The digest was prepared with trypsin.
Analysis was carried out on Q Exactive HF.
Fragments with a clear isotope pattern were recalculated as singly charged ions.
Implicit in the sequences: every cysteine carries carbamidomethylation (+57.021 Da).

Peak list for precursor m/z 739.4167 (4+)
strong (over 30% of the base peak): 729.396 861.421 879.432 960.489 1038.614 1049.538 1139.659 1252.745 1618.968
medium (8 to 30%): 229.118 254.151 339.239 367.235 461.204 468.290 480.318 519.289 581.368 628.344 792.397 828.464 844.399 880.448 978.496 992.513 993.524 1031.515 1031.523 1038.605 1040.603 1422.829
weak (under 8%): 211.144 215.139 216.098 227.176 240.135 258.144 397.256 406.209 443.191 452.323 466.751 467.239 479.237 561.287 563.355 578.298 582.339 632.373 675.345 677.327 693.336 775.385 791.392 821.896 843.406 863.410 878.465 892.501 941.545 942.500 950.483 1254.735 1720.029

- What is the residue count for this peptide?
  The peptide has 28 residues.

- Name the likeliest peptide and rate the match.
  1. QNHVVDVSVAVSTPVGLITPIVFNAHIK (very strong, 99%)

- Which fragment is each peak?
  1038.61: y9+
1139.66: y10+
861.42: b8-H2O+
1049.54: b10+
1618.97: y15+
1252.75: y11+
960.49: b9-H2O+
879.43: b8+
729.40: y6+
978.50: b9+
828.46: y7+
367.24: PVGL internal
1422.83: y13+
792.40: b7+
254.15: PVG internal
468.29: y4+
581.37: PVGLIT internal
480.32: PVGLI internal
1031.52: b10-H2O+
1720.03: y16+
240.14: SVA-H2O internal
211.14: PI internal
582.34: y5+
479.24: b4+
215.14: IT internal
693.34: b6+
941.55: y8+
227.18: LI internal
578.30: b5+
258.14: SVA internal
775.39: b7-NH3+
561.29: b5-NH3+
397.26: y3+

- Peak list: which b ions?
  b4, b5, b6, b7, b8, b9 and b10.

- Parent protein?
  Acetyltransferase component of pyruvate dehydrogenase complex (dlat, Q804C3), residues 510 to 537.

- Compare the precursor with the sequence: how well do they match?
  The theoretical m/z is 739.4170, which gives an error of -0.4 ppm.

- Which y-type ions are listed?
  y3, y4, y5, y6, y7, y8, y9, y10, y11, y13, y15 and y16.